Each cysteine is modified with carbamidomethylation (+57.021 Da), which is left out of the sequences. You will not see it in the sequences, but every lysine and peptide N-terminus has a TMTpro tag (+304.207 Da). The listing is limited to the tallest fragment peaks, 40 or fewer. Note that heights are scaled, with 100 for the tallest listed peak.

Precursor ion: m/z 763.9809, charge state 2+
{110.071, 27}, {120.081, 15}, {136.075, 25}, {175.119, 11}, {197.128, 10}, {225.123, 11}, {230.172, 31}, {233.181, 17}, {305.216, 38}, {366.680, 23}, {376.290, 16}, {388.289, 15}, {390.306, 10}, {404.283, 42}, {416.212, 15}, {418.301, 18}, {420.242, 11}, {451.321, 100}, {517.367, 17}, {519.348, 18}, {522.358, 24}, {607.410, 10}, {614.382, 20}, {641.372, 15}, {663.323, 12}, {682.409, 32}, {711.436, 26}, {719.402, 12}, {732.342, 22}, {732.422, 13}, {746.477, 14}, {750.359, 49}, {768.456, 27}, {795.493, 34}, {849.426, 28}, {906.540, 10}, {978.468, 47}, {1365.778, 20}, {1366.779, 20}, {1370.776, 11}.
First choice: VIFQNVAK
Assignment confidence: almost certain, 98%
Formula: C59[13C]14H121N13[15N]4O17
Monoisotopic mass: 1525.9477 Da
Precursor mass error: -0.3 ppm
Share of listed intensity explained: 29%
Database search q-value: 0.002
Protein: Tax1-binding protein 1 (TAX1BP1, Q86VP1)
Protein positions: 17-24
Species: Homo sapiens
Termini: one end was not made by the enzyme
Annotation: 120.081 = imm F, 305.216 = cleaved tag, 376.290 = a1, 404.283 = b1, 451.321 = y1, 517.367 = b2, 522.358 = y2, 906.540 = b5

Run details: Organism: Homo sapiens. The sample: material: cells. Protein digestion was performed with trypsin. Fragmented using HCD.